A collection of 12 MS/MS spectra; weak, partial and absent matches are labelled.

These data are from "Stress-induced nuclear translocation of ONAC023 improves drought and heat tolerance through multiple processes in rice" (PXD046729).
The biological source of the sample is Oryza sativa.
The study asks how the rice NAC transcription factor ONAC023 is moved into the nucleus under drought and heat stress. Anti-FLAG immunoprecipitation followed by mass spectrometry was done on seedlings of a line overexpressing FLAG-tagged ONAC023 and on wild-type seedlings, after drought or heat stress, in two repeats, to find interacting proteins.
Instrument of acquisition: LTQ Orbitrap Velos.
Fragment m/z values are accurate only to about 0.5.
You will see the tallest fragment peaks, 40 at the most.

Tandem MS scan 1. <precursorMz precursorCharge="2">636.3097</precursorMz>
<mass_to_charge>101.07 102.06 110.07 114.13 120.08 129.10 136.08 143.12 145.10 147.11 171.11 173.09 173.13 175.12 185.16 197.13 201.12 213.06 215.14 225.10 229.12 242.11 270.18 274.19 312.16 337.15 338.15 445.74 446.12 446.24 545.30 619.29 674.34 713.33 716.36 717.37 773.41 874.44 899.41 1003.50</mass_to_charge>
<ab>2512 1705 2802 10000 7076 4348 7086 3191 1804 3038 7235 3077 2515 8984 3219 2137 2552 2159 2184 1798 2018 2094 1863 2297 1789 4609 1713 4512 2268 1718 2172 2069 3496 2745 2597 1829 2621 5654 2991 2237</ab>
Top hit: unassigned

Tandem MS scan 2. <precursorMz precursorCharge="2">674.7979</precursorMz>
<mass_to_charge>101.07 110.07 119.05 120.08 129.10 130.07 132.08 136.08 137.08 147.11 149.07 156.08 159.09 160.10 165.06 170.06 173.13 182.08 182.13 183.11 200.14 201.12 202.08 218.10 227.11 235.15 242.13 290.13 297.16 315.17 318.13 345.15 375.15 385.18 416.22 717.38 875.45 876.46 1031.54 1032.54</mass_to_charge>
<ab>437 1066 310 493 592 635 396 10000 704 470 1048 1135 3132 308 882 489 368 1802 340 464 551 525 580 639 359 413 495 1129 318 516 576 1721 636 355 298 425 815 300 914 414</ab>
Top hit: no reliable match

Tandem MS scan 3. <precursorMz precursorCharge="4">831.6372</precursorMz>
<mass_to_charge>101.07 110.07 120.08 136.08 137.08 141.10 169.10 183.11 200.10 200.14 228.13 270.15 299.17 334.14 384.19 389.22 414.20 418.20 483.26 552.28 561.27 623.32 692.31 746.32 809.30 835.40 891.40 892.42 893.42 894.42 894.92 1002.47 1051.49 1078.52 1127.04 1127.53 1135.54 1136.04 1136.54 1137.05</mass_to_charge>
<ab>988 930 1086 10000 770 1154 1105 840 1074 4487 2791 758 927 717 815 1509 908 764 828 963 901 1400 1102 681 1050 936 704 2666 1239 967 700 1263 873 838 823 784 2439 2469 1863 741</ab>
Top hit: no peptide assigned

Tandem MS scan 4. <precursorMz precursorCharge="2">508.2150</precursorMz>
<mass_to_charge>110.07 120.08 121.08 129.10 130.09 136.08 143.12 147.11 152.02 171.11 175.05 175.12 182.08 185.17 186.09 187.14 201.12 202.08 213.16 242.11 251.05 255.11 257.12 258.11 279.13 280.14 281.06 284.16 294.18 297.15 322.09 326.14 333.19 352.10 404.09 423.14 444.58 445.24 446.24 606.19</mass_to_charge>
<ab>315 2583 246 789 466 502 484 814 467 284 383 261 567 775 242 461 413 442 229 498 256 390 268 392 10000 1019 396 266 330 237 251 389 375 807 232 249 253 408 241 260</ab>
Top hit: DYLSY(+79.97)FK
Estimated confidence: 60%
Competing matches: DYLS(+79.97)YFK [35%]
The site of the modification is ambiguous.
Assignments (first sequence):
120.08  immonium F
129.10  y1-18
136.08  immonium Y
147.11  y1
251.05  a2
279.13  b2
294.18  y2
606.19  y4-18

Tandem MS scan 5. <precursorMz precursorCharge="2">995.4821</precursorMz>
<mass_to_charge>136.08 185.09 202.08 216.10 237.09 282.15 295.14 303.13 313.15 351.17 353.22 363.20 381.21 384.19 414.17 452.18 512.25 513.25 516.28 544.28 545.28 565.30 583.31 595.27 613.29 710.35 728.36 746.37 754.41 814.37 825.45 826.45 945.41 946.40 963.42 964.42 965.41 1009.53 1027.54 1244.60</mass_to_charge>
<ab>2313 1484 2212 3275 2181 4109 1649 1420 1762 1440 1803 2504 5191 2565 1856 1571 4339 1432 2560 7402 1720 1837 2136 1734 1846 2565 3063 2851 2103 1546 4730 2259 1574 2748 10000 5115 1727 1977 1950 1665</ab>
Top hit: unassigned

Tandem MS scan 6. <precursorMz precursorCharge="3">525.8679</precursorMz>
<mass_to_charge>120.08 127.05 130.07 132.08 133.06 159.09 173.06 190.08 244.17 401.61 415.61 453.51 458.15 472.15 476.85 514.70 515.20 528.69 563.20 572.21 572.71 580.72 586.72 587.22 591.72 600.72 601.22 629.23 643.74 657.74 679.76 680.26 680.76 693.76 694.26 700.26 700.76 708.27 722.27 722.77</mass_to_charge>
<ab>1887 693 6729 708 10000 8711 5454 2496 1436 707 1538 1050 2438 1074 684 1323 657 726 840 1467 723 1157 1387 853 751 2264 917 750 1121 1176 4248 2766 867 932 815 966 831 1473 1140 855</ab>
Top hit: no peptide assigned

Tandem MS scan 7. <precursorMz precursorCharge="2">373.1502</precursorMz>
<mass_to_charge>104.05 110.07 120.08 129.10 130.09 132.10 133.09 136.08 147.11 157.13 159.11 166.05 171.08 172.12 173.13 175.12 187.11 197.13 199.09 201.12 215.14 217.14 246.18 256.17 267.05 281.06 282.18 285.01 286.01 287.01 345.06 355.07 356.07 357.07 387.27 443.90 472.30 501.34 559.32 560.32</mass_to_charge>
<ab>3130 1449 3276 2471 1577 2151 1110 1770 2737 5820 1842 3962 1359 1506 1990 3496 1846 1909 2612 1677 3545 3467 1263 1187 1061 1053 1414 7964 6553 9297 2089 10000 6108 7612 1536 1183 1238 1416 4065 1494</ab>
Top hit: MAAT(+79.97)SGK
Estimated confidence: 75%
Competing matches: MAATS(+79.97)GK [20%]
The site of the modification is ambiguous.
Assignments (first sequence):
129.10  y1-18
147.11  y1
175.12  a2
187.11  y2-17
246.18  a3
256.17  b3-18
357.07  b4-98
472.30  y4
501.34  b6-98

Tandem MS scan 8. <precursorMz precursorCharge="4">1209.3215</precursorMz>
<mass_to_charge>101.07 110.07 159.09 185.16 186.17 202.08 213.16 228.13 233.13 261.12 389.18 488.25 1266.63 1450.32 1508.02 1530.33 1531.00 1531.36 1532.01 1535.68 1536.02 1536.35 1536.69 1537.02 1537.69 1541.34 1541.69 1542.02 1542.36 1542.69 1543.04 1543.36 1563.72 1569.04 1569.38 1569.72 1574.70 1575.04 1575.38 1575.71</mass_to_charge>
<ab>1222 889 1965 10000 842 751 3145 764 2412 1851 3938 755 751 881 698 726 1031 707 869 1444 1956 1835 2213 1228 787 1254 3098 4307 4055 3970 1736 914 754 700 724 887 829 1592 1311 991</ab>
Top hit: unidentified

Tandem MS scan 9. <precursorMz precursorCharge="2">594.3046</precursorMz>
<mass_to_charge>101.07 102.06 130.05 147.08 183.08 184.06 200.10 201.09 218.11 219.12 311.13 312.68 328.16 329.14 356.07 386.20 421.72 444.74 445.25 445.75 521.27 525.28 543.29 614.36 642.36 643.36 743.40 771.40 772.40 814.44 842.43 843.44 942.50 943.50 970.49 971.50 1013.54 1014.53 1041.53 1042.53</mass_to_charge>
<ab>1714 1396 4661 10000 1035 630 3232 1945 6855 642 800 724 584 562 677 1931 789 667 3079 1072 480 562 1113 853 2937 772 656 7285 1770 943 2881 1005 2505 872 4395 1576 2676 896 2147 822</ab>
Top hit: no confident match

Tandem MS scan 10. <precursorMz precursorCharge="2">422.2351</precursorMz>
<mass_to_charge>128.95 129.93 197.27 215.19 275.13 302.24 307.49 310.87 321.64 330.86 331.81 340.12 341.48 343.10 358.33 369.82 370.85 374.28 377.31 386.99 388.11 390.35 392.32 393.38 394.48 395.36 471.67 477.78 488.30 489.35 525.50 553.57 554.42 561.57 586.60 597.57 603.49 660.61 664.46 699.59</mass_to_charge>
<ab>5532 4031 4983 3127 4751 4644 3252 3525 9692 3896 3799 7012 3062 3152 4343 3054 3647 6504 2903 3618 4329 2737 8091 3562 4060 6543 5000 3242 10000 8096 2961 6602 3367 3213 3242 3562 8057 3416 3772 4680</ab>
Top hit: unassigned

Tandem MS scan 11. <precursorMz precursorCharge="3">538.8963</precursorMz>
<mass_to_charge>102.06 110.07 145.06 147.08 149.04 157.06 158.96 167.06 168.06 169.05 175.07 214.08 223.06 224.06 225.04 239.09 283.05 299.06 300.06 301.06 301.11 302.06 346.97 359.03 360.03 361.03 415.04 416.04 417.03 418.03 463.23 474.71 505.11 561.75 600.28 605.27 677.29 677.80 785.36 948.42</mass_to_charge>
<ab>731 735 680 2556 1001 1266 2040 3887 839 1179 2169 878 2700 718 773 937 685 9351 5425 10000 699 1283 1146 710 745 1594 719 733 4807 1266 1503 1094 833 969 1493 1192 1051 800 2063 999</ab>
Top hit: no peptide assigned

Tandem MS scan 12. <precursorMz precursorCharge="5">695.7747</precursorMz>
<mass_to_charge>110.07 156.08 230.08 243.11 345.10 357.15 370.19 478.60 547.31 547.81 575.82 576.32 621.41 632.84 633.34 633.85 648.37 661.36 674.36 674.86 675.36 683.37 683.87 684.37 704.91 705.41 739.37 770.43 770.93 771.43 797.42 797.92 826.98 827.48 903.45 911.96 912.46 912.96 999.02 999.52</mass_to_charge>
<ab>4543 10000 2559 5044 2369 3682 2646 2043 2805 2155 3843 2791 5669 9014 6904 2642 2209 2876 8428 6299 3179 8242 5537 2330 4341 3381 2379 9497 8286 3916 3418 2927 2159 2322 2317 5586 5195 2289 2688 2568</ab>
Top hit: not identified